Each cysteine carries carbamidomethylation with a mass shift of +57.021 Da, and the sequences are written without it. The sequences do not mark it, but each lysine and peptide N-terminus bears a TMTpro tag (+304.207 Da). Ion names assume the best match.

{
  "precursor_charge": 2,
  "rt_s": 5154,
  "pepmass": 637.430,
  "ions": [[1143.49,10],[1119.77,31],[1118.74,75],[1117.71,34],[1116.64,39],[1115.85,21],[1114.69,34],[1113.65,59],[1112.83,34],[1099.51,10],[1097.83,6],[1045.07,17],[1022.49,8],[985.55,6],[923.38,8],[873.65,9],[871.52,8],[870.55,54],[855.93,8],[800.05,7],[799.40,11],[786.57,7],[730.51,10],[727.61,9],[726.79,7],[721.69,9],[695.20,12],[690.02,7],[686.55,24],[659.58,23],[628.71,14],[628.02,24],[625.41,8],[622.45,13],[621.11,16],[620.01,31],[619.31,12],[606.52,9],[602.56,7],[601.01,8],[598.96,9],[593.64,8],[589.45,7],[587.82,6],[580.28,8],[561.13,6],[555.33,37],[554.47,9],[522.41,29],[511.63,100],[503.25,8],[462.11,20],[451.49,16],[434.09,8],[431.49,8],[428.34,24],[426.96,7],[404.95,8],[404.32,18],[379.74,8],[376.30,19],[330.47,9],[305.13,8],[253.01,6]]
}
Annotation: 376.30 a1; 404.32 b1; 426.96 y8-H2O 2+; 628.71 parent-H2O 2+; 659.58 b4; 686.55 y6; 799.40 y7; 870.55 y8; 871.52 y8 iso1; 873.65 b6
Possible sequences: {"VALALTLLR": "probable, 90%"}
Mods: only the fixed ones | Molecular formula: C53[13C]7H109N13[15N]2O14 | Calculated monoisotopic mass: 1272.8454 Da | Matched intensity: 17% | Backbone bonds with an ion: 5 of 8 | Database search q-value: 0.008 | Observed mass: 1272.845 Da

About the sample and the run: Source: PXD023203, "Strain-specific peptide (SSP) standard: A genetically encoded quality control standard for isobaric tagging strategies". Sample species: Mus musculus. Proteins were proteolysed with trypsin. Note that the data were acquired on Orbitrap Eclipse with CID fragmentation. MS2 resolution: low (0.5 m/z tolerance).